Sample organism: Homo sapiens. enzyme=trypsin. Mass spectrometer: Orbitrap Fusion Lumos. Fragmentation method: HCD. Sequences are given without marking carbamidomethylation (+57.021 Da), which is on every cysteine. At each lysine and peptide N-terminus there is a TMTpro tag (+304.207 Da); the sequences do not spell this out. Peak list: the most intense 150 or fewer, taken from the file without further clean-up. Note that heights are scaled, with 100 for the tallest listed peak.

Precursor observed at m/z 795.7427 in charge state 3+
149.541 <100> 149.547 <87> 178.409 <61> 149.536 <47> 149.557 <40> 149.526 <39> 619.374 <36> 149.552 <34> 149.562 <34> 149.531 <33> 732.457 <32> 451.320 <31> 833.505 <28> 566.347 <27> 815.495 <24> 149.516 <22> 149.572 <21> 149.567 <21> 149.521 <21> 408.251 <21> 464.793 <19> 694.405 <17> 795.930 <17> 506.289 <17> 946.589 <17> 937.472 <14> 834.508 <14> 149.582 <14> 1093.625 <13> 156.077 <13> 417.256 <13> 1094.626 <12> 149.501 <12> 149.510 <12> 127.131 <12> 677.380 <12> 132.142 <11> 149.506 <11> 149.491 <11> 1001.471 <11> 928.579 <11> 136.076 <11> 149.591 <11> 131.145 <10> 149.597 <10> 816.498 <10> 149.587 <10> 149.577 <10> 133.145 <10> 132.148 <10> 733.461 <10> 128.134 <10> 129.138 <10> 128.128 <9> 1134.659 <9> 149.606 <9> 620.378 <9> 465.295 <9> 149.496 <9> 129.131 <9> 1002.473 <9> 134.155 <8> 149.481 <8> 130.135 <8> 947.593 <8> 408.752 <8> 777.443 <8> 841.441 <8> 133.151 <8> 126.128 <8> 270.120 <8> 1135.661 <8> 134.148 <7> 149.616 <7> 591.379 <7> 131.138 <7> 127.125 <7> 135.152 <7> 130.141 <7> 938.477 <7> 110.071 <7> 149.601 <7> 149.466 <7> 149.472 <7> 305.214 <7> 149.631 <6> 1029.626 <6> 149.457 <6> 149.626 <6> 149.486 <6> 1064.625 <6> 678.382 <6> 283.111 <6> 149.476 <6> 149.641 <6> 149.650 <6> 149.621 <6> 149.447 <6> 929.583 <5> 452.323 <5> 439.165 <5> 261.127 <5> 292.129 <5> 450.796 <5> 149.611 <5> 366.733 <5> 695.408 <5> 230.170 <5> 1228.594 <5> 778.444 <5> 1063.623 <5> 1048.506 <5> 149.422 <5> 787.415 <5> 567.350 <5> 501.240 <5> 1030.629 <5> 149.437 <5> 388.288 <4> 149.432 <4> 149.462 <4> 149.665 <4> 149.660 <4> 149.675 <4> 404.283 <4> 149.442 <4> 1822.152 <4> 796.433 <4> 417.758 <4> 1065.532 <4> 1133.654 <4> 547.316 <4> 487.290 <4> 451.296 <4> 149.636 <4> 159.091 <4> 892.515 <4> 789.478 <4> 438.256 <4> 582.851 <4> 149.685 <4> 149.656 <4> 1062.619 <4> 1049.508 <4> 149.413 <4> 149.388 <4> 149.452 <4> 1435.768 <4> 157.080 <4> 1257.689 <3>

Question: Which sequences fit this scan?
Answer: SNILTLM(+15.99)YQCM(+15.99)QDK, 99%

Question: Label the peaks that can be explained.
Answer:
619.374	b3
732.457	b4
451.320	y1
833.505	b5
566.347	y2
815.495	b5-H2O
694.405	y3
506.289	b2
946.589	b6
937.472	y5-CH4SO
834.508	b5 isotope
1093.625	b7
1094.626	b7 isotope
127.131	reporter
677.380	y3-NH3
132.142	reporter
1001.471	y5
928.579	b6-H2O
136.076	immonium Y
131.145	reporter
816.498	b5-H2O isotope
133.145	reporter
132.148	reporter
733.461	b4 isotope
128.134	reporter
129.138	reporter
128.128	reporter
620.378	b3 isotope
129.131	reporter
1002.473	y5 isotope
134.155	reporter
130.135	reporter
947.593	b6 isotope
777.443	y4-CH4SO
841.441	y4
133.151	reporter
126.128	reporter
134.148	reporter
591.379	a3
131.138	reporter
127.125	reporter
135.152	reporter
130.141	reporter
938.477	y5-CH4SO isotope
305.214	whole tag
1029.626	b7-CH4SO
678.382	y3-NH3 isotope
929.583	b6-H2O isotope
452.323	y1 isotope
439.165	internal-M(+15.99)YQ
695.408	y3 isotope
1228.594	y7-CH4SO
778.444	y4-CH4SO isotope
567.350	y2 isotope
501.240	y5 2+
1030.629	b7-CH4SO isotope
1065.532	y6-CH4SO

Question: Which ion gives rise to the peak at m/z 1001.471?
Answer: For m/z 1001.471, the assignment is y5: the last 5 residues (CMQDK), charge 1+.

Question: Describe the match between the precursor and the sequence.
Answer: The calculated m/z is 795.7418, so the error is +1.2 ppm.